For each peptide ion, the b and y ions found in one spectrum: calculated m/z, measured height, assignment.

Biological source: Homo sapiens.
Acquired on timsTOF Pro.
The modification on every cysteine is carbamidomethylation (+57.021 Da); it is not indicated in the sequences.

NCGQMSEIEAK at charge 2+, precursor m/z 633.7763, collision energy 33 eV
BEGIN PEAKS
(676.351,100) (y6)
(807.392,77) (y7)
(935.450,57) (y8)
(460.277,48) (y4)
(275.081,45) (b2)
(589.319,41) (y5)
(591.201,35) (b5)
(460.161,30) (b4)
(992.472,25) (y9)
(347.193,24) (y3)
(807.276,24) (b7)
(1152.502,22) (y10)
(332.102,19) (b3)
END PEAKS

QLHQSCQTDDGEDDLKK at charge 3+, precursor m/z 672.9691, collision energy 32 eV
BEGIN PEAKS
(441.698,100) (b7²⁺)
(804.410,100) (y7)
(594.299,86) (b5)
(747.388,84) (y6)
(492.222,74) (b8²⁺)
(568.259,62) (y10²⁺)
(944.921,61) (y16²⁺)
(919.437,56) (y8)
(618.346,55) (y5)
(888.379,51) (y15²⁺)
(1135.511,44) (y10)
(503.319,41) (y4)
(1098.463,39) (b9)
(983.436,38) (b8)
(882.389,31) (b7)
(1034.464,24) (y9)
END PEAKS

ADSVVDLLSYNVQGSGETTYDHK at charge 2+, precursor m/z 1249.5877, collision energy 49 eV
BEGIN PEAKS
(562.262,100) (y4)
(1094.475,86) (y10)
(900.467,85) (b9)
(274.103,76) (b3)
(472.240,74) (b5)
(950.421,69) (y8)
(587.267,46) (b6)
END PEAKS

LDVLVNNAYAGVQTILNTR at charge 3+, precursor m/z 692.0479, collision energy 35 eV
BEGIN PEAKS
(616.378,100) (y5)
(229.118,82) (b2)
(845.484,77) (y7)
(328.187,77) (b3)
(839.462,76) (b8)
(390.210,65) (y3)
(536.809,65) (y10²⁺)
(540.339,62) (b5)
(618.341,61) (y11²⁺)
(441.271,59) (b4)
(1002.525,59) (b9)
(503.294,54) (y4)
(717.425,49) (y6)
(1001.574,40) (y9)
(1072.611,35) (y10)
(768.425,34) (b7)
(654.382,29) (b6)
(1306.711,26) (y12)
(944.552,24) (y8)
(1420.754,15) (y13)
END PEAKS

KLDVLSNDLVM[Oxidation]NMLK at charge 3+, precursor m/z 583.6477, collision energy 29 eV
BEGIN PEAKS
(652.316,100) (y5)
(754.378,77) (y13²⁺)
(326.661,68) (y5²⁺)
(656.398,65) (b6)
(885.468,63) (b8)
(1180.570,47) (y10)
(505.280,38) (y4)
(569.366,35) (b5)
(751.384,29) (y6)
(998.552,28) (b9)
(979.495,23) (y8)
(770.441,21) (b7)
(864.468,6) (y7)
END PEAKS

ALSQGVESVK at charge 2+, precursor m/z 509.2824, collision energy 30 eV
BEGIN PEAKS
(561.324,100) (y5)
(457.241,99) (b5)
(462.256,85) (y4)
(618.346,79) (y6)
(833.436,64) (y8)
(685.352,59) (b7)
(871.452,48) (b9)
(746.404,45) (y7)
END PEAKS

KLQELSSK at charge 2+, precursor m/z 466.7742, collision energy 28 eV
BEGIN PEAKS
(804.446,100) (y7)
(434.261,46) (y4)
(691.362,44) (y6)
(612.372,25) (b5)
(499.287,24) (b4)
(321.177,20) (y3)
(242.186,20) (b2)
(563.304,18) (y5)
(699.404,16) (b6)
(786.436,8) (b7)
END PEAKS

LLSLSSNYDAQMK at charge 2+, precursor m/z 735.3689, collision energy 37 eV
BEGIN PEAKS
(755.339,100) (y6)
(227.175,91) (b2)
(592.276,72) (y5)
(956.414,71) (y8)
(1043.446,66) (y9)
(1243.562,39) (y11)
(314.207,26) (b3)
END PEAKS

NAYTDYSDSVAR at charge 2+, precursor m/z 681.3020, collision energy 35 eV
BEGIN PEAKS
(432.257,100) (y4)
(349.151,97) (b3)
(912.406,75) (y8)
(634.315,66) (y6)
(450.198,58) (b4)
(797.379,52) (y7)
(1013.453,51) (y9)
(547.283,49) (y5)
END PEAKS